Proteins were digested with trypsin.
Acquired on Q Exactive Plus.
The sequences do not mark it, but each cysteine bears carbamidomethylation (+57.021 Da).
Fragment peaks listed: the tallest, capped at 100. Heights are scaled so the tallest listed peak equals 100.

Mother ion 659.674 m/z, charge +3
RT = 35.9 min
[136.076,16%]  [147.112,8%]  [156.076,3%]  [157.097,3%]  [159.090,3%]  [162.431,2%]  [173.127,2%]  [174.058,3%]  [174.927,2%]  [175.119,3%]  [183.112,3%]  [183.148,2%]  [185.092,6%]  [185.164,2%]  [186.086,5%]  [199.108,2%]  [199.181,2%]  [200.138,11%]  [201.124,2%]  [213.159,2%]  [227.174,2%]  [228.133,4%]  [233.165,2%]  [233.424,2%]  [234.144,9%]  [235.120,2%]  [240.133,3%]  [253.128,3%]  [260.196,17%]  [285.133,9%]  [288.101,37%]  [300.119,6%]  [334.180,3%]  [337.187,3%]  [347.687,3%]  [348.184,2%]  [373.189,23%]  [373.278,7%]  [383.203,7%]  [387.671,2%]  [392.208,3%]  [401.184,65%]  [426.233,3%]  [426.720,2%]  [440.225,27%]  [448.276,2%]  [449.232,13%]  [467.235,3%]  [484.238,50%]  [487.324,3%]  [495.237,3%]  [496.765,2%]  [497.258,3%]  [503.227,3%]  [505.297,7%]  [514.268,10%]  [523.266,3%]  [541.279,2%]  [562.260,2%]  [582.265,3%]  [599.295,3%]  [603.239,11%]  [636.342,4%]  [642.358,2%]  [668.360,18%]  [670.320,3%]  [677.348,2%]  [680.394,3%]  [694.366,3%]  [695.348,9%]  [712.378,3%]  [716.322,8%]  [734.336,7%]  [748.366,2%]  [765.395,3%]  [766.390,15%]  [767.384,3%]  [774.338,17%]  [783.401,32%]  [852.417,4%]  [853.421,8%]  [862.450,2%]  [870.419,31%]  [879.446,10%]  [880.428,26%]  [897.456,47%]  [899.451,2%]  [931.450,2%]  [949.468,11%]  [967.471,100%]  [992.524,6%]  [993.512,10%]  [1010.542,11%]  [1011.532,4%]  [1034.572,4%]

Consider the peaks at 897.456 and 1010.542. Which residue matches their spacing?
That is a gap of 113.086, so it matches leucine or isoleucine (L/I) (residue mass 113.084).

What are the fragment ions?
mz,ion
136.076,immonium Y
147.112,y(1)
157.097,internal PS-CO
173.127,internal SL-CO
183.112,internal SL-H2O
185.092,internal PS
186.086,internal AN
200.138,a(2)
201.124,internal SL
228.133,b(2)
234.144,y(2)
285.133,internal FH
300.119,internal PSD
347.687,b(6)-H2O++
348.184,b(6)-NH3++
383.203,b(7)-H2O++
392.208,b(7)++
440.225,b(8)-H2O++
448.276,y(4)
449.232,b(8)++
484.238,y(9)++
495.237,b(4)-NH3
496.765,b(9)-H2O++
497.258,b(9)-NH3++
505.297,y(5)
582.265,b(5)-NH3
599.295,b(5)
668.360,y(6)
694.366,b(6)-H2O
695.348,b(6)-NH3
712.378,b(6)
765.395,b(7)-H2O
766.390,b(7)-NH3
852.417,y(8)-H2O
870.419,y(8)
879.446,b(8)-H2O
880.428,b(8)-NH3
897.456,b(8)
949.468,y(9)-H2O
967.471,y(9)
992.524,b(9)-H2O
993.512,b(9)-NH3
1010.542,b(9)

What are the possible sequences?
- QVFHSLANLPSDYGTISK [very high]

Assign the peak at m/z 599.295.
For m/z 599.295, the assignment is b(5): the first 5 residues (QVFHS), charge 1+.